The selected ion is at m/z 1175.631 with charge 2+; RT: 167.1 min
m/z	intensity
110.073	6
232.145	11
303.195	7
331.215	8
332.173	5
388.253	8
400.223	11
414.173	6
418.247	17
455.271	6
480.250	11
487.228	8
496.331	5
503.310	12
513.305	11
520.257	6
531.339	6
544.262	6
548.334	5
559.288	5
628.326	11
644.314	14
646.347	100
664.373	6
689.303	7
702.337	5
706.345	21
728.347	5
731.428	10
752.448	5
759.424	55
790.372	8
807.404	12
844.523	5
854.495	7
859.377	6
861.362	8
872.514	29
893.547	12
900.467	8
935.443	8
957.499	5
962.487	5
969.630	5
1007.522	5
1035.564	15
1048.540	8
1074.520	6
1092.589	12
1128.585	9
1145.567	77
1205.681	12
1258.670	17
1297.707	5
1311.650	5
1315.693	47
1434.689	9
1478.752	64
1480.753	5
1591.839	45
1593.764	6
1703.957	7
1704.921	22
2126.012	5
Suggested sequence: [+144.1021]-SVSLDLIYGLPLQTPESFAR (high)
Modifications: an iTRAQ 4-plex tag on the N-terminus
Elemental formula: C105[13C]3H172N25[15N]O32
Calculated monoisotopic mass: 2349.2702 Da
Intensity explained: 73%
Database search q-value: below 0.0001
Protein's organism: Acidithiobacillus ferrooxidans
Measured neutral mass: 2349.247 Da
Labelled peaks: y4 at 480.25 | y6 at 706.35 | y7 at 807.40 | y8 at 935.44 | y9 at 1048.54 | y10 at 1145.57 | y11 at 1258.67 | y12 at 1315.69 | y13 at 1478.75 | y14 at 1591.84 | y15 at 1704.92 | b1 at 232.15 | b2 at 331.22 | b3 at 418.25 | b5 at 646.35 | b6 at 759.42 | b7 at 872.51 | b8 at 1035.56 | b9 at 1092.59 | b10 at 1205.68 | y7-NH3 at 790.37 | y10-NH3 at 1128.59 | y12-H2O at 1297.71 | b3-H2O at 400.22 | b4-H2O at 513.31 | b5-H2O at 628.33 | b7-H2O at 854.50 | a7 at 844.52

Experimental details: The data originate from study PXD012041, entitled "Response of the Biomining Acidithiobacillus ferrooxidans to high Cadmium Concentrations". In terms of species, the sample is from Acidithiobacillus ferrooxidans ATCC 53993. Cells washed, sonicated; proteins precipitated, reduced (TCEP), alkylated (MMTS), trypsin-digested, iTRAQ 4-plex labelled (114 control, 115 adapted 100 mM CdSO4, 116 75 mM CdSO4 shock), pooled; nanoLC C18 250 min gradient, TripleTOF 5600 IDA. Sample conditions: strain: ATCC 53993; material: cells; itraq mix: control (114), adapted to 100 mM CdSO4 (115), 60 min shock in 75 mM CdSO4 (116). The proteins underwent trypsin digestion. Which instrument? TripleTOF 5600.